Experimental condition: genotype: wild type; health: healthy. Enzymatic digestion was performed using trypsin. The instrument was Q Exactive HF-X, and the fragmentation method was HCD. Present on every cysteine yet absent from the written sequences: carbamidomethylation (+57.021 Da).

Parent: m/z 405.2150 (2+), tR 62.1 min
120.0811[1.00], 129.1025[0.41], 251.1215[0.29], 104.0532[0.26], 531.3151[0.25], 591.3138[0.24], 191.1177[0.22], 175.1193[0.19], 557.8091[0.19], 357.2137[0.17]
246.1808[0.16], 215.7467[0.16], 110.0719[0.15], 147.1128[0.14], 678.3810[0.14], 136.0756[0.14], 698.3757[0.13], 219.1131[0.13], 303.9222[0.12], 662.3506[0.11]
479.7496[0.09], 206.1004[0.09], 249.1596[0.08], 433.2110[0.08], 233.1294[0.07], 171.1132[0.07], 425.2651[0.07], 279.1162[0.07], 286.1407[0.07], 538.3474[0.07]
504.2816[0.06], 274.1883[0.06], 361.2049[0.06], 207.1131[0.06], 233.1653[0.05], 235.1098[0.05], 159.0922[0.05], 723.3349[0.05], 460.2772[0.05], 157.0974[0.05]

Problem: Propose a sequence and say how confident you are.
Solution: MFAVDVK (99%)

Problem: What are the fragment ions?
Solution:
m/z 147.1128: y1
m/z 246.1808: y2
m/z 361.2049: y3
m/z 460.2772: y4
m/z 531.3151: y5
m/z 678.3810: y6
m/z 279.1162: b2
m/z 129.1025: y1-H2O
m/z 251.1215: a2
m/z 171.1132: int(AV)
m/z 191.1177: int(FA-CO)
m/z 219.1131: int(FA)
m/z 286.1407: int(AVD)
m/z 433.2110: int(FAVD)
m/z 104.0532: Imm-M
m/z 120.0811: Imm-F

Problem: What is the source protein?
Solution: Elongation factor-like GTPase 1 (Efl1, Q8C0D5), residues 417 to 423.